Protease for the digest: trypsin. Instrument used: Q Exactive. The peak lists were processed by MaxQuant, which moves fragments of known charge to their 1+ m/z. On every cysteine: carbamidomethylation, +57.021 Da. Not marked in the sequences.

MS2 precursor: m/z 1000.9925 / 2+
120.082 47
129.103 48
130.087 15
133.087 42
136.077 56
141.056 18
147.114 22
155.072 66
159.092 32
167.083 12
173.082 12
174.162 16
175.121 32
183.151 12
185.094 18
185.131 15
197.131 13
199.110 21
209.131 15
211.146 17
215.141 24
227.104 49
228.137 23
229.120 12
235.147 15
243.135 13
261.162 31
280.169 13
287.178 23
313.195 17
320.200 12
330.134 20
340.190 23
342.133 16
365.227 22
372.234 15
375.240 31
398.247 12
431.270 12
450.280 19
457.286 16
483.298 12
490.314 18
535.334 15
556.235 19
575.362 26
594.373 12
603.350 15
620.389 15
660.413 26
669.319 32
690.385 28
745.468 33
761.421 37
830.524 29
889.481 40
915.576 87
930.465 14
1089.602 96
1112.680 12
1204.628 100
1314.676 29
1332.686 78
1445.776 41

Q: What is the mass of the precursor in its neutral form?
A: Take the m/z, subtract 1.00728, multiply what remains by 2, and you get 1999.970 Da.

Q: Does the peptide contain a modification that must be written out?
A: No reportable modification.

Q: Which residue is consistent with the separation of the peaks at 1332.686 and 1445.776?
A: It works out to 113.090, which fits leucine or isoleucine (L/I) (residue mass 113.084).

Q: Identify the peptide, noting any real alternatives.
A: VDDPELQDSIQASLDSIR
Match confidence: confident, 99%

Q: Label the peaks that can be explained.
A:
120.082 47 none
129.103 48 none
130.087 15 none
133.087 42 none
136.077 56 none
141.056 18 none
147.114 22 none
155.072 66 none
159.092 32 none
167.083 12 none
173.082 12 none
174.162 16 none
175.121 32 y1
183.151 12 none
185.094 18 none
185.131 15 none
197.131 13 none
199.110 21 none
209.131 15 none
211.146 17 none
215.141 24 none
227.104 49 none
228.137 23 none
229.120 12 none
235.147 15 none
243.135 13 none
261.162 31 none
280.169 13 none
287.178 23 none
313.195 17 none
320.200 12 none
330.134 20 b3
340.190 23 int PEL
342.133 16 int DPE
365.227 22 none
372.234 15 none
375.240 31 y3
398.247 12 none
431.270 12 none
450.280 19 none
457.286 16 none
483.298 12 none
490.314 18 none
535.334 15 none
556.235 19 b5
575.362 26 none
594.373 12 none
603.350 15 y5
620.389 15 none
660.413 26 none
669.319 32 b6
690.385 28 y6
745.468 33 none
761.421 37 y7
830.524 29 none
889.481 40 y8
915.576 87 none
930.465 14 none
1089.602 96 y10
1112.680 12 none
1204.628 100 y11
1314.676 29 y12-H2O
1332.686 78 y12
1445.776 41 y13

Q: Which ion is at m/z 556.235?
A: m/z: 556.235 | Ion: b5 | Description: the first 5 residues (VDDPE), charge 1+

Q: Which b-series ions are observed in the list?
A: b3, b5 and b6.

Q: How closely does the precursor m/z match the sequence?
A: Expected m/z 1000.9922; deviation +0.3 ppm.